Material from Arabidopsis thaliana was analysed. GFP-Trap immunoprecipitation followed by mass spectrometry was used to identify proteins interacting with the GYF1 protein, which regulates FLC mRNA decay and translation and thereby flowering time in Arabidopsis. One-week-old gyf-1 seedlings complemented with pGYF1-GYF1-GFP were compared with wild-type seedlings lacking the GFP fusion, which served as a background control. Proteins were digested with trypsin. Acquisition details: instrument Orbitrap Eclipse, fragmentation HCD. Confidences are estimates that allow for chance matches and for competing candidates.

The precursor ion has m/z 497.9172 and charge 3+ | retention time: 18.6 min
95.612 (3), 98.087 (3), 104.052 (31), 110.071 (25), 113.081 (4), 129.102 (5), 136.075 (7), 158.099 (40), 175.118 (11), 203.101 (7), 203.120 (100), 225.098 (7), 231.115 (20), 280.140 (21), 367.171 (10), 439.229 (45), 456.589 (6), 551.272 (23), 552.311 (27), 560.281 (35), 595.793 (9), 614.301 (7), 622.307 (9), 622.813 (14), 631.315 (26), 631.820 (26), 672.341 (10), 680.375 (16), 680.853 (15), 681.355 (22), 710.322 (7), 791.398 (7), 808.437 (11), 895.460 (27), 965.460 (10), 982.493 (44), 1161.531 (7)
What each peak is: 104.05 is immonium M, 110.07 is immonium H, 136.08 is immonium Y, 175.12 is y1+, 203.12 is a2+, 225.10 is int(HS), 231.12 is b2+, 280.14 is int(AAH), 367.17 is int(AAHS), 439.23 is y3+, 551.27 is y9-H2O++, 552.31 is y4+, 560.28 is y9++, 595.79 is y10++, 622.31 is y11-H2O++, 622.81 is y11-NH3++, 631.32 is y11++, 631.82 is y11++ M+1, 672.34 is y12-NH3++, 680.38 is y5+, 680.85 is y12++, 681.36 is y12++ M+1, 791.40 is y6-NH3+, 808.44 is y6+, 895.46 is y7+, 965.46 is y8-NH3+, 982.49 is y8+
Leading candidate: MVAAHSSQQIYTR (very high)
Modified residues: none
Elemental formula: C63H102N20O20S
Precursor error: -0.2 ppm
Intensity explained: 87%
Bonds covered: 11 of 12
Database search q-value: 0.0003